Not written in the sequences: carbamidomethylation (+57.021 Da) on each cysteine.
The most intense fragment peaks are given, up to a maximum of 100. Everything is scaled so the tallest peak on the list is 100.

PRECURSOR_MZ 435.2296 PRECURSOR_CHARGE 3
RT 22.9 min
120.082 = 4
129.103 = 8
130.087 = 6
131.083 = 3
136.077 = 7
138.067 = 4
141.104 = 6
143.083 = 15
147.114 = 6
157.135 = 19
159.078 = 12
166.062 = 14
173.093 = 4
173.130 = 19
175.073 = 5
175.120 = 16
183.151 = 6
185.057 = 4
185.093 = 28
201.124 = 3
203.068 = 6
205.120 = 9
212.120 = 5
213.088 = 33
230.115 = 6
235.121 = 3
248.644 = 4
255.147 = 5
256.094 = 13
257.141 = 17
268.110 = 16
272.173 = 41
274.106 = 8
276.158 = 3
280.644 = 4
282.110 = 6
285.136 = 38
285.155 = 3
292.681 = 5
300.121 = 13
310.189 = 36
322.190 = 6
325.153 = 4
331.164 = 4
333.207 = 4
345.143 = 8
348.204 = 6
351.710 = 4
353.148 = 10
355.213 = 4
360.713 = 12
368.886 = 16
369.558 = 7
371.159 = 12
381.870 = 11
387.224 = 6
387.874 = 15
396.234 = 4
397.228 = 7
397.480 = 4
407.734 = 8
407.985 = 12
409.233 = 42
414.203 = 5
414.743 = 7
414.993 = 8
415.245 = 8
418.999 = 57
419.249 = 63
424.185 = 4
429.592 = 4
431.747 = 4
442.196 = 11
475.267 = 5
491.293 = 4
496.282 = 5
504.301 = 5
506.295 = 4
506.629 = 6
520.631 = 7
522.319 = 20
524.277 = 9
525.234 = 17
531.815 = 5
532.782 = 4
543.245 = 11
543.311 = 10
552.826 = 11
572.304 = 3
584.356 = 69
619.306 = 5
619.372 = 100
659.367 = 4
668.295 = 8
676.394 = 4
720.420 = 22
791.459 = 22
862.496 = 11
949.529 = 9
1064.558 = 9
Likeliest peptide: AAPDSAATPIHPR
Probability correct: 0.99
Modifications: none | Elemental formula: C56H90N18O18 | Calculated mass: 1302.6680 Da | Precursor error: -0.8 ppm | Bond coverage: 11 of 12 | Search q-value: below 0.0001 | Species: Trichoplusia ni | Order taken from the database: none
Peak labels: 619.372 y5, 409.233 y3, 272.173 y2, 310.189 y5^2, 791.459 y7, 720.420 y6, 522.319 y4, 175.120 y1, 143.083 b2, 387.874 y11^3, 256.094 int DSA-H2O, 300.121 int PDS, 360.713 y6^2, 371.159 int APDS, 543.245 int PDSAAT, 442.196 b5, 862.496 y8, 1064.558 y10, 205.120 y3^2, 949.529 y9, 345.143 int DSAA, 274.106 int DSA, 348.204 int PIH, 230.115 int SAA, 282.110 int PDS-H2O, 387.224 y7-H2O^2, 414.203 a5, 475.267 y9^2, 255.147 y2-NH3, 331.164 int SAAT, 424.185 b5-H2O, 532.782 y10^2, 431.747 y8^2, 396.234 y7^2, 351.710 y6-H2O^2, 572.304 y11-H2O^2

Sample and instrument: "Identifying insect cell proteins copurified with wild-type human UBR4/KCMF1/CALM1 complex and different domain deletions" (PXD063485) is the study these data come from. Sample origin: Trichoplusia ni. Recorded for this sample: strain: High Five cells; material: purified recombinant human UBR4/KCMF1/CALM1 complex with copurified insect proteins; extract: HisTrap affinity and size-exclusion purification. Cleaved with trypsin. Precursors were fragmented using HCD; instrument: Orbitrap Exploris 480.